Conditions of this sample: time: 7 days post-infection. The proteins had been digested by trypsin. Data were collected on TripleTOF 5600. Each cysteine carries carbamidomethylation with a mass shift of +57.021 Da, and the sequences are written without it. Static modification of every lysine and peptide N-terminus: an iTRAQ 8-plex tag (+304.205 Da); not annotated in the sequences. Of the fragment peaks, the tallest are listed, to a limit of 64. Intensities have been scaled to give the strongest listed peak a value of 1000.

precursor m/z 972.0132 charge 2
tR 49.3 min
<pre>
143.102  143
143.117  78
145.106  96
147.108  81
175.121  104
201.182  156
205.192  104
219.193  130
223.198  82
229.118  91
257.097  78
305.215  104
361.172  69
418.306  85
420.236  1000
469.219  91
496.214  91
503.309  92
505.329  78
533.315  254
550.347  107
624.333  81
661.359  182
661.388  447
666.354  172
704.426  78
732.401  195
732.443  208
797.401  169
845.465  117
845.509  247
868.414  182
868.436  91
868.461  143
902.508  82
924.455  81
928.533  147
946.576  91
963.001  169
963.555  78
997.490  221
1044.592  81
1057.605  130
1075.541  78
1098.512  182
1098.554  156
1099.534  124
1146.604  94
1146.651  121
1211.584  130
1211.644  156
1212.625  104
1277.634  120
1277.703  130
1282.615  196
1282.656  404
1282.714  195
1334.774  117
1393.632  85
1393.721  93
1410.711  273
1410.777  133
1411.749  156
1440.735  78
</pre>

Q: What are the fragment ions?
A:
* 175.121 = y1
* 666.354 = y5
* 797.401 = y6
* 868.436 = y7
* 997.490 = y8
* 1098.512 = y9
* 1282.656 = y11
* 1410.711 = y12
* 420.236 = b1
* 533.315 = b2
* 661.388 = b3
* 845.509 = b5
* 1146.651 = b8
* 1440.735 = b10
* 928.533 = b6-H2O
* 505.329 = a2
* 963.001 = p-H2O++
* 305.215 = cleaved tag

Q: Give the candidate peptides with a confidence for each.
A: DLQALTEAMYTNLR (near certain, 99%)

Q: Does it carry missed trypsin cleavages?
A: Count: 0.